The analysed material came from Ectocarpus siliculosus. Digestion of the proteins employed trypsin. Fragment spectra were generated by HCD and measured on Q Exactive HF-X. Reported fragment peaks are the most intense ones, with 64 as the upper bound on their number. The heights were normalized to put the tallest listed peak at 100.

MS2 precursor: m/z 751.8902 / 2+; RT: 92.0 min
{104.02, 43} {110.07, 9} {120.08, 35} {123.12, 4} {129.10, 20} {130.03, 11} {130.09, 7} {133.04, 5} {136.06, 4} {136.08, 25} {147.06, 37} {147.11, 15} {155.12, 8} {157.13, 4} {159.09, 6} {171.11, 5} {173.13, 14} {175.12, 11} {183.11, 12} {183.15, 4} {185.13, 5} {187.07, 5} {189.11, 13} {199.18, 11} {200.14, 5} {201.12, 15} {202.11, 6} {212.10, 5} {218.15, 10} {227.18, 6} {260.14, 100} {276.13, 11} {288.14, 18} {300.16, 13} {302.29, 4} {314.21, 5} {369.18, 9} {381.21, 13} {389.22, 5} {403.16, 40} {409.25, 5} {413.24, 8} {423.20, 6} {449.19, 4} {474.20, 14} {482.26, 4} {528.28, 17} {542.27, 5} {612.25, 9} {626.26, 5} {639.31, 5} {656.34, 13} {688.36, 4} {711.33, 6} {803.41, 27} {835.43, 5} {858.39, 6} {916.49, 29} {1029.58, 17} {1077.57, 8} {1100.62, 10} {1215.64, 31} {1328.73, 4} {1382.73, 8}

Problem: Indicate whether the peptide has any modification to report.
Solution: Yes; propionamide on C1.

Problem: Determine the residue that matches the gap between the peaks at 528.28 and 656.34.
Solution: A gap of 128.06 fits glutamine (Q), residue mass 128.06.

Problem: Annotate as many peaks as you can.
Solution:
m/z 147.11: y1 +K
m/z 218.15: y2 +A
m/z 381.21: y3 +Y
m/z 528.28: y4 +F
m/z 656.34: y5 +Q
m/z 803.41: y6 +F
m/z 916.49: y7 +L
m/z 1029.58: y8 +L
m/z 1100.62: y9 +A
m/z 1215.64: y10 +D
m/z 1328.73: y11 +L
m/z 288.14: b2 +C[+71.0371]L
m/z 403.16: b3 +D
m/z 474.20: b4 +A
m/z 129.10: y1-H2O
m/z 130.09: y1-NH3
m/z 200.14: y2-H2O
m/z 201.12: y2-NH3
m/z 639.31: y5-NH3
m/z 147.06: a1
m/z 260.14: a2
m/z 157.13: internal AL-CO
m/z 185.13: internal AL
m/z 187.07: internal DA
m/z 199.18: internal LL-CO
m/z 227.18: internal LL
m/z 276.13: internal FQ
m/z 300.16: internal LDA
m/z 389.22: internal LFQ
m/z 413.24: internal LDAL
m/z 423.20: internal FQF
m/z 120.08: Imm-F
m/z 136.08: Imm-Y

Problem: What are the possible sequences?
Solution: C[+71.0371]LDALLFQFYAK (high)

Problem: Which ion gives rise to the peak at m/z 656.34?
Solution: What appears at m/z 656.34 is y5, namely the last 5 residues (QFYAK), charge 1+.

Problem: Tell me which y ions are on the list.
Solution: y1, y2, y3, y4, y5, y6, y7, y8, y9, y10 and y11.

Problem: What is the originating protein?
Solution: UDP-sulfoquinovose synthase, plastid (Esi_0076_0039, D8LSQ1), residues 280 to 291.